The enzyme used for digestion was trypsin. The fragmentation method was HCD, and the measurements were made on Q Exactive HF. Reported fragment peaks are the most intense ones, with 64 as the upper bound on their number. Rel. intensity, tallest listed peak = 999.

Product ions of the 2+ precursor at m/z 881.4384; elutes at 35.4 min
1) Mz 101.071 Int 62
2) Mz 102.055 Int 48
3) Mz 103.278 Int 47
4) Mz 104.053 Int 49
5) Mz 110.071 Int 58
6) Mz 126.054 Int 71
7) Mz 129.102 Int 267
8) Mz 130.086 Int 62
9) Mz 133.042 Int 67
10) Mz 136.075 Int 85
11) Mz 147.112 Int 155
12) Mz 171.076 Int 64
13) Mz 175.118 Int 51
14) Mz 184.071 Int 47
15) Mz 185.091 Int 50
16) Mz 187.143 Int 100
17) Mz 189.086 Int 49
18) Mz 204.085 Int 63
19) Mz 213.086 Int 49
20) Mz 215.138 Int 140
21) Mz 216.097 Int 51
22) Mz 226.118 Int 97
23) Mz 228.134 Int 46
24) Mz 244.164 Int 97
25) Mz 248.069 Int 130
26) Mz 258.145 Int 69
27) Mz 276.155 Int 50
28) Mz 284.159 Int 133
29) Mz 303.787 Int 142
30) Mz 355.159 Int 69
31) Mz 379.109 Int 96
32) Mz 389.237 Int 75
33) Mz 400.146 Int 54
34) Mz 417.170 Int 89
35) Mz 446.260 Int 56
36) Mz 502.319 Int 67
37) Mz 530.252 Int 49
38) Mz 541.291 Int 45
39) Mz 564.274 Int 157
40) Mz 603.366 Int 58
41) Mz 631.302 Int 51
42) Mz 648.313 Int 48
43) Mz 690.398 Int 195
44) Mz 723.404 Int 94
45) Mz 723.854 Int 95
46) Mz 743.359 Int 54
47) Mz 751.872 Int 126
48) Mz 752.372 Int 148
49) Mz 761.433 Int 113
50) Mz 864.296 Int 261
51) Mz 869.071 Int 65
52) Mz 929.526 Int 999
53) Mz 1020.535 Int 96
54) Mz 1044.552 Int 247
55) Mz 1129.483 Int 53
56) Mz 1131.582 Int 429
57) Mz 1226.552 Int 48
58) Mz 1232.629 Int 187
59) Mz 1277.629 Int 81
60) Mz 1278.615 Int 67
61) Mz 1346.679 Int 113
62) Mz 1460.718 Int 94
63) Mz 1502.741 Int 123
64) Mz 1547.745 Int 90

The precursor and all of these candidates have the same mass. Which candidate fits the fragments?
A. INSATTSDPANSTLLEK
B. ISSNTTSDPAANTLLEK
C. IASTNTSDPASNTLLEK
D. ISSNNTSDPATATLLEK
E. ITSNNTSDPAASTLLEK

E

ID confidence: highly likely, 90%
Annotation: 147.11 y1 | 276.16 y2 | 389.24 y3 | 502.32 y4 | 603.37 y5 | 690.40 y6 | 761.43 y7 | 929.53 y9 | 1044.55 y10 | 1131.58 y11 | 1232.63 y12 | 1346.68 y13 | 1460.72 y14 | 1547.75 y15 | 215.14 b2 | 530.25 b5 | 631.30 b6 | 129.10 y1-H2O | 130.09 y1-NH3 | 258.15 y2-H2O | 284.16 b3-H2O | 187.14 a2 | 171.08 TS-H2O internal | 185.09 DP-CO internal | 189.09 TS internal | 213.09 DP internal | 216.10 NT internal | 355.16 DPAA internal | 417.17 TSNN internal | 541.29 PAASTL internal | 102.06 E immonium